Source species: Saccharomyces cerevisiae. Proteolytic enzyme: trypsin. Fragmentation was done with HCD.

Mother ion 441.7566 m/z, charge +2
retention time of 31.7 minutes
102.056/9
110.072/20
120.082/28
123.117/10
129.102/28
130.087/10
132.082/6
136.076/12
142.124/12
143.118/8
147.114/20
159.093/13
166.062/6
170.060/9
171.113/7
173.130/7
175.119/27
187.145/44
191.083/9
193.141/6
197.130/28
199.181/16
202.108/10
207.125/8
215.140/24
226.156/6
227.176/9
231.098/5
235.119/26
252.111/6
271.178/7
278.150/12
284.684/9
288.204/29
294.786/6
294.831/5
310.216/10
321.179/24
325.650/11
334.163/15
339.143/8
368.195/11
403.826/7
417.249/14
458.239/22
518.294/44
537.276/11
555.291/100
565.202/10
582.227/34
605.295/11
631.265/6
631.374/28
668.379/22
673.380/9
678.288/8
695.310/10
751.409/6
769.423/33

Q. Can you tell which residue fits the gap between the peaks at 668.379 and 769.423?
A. The residue matching the gap of 101.044 is threonine (T), residue mass 101.048.

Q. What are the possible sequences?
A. ITLPHSSK (99%)

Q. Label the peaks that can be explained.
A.
y5 555.291
a2 187.145
y7 769.423
b2-H2O 197.130
y1-H2O 129.102
internal-PH 235.119
b2 215.140
y3 321.179
y4 458.239
y6 668.379
y1 147.114
imm. H 110.072
y5++ 278.150
y5-H2O 537.276
b3-H2O 310.216
y1-NH3 130.087
internal-PH-CO 207.125
y7-H2O 751.409

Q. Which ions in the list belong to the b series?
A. b2.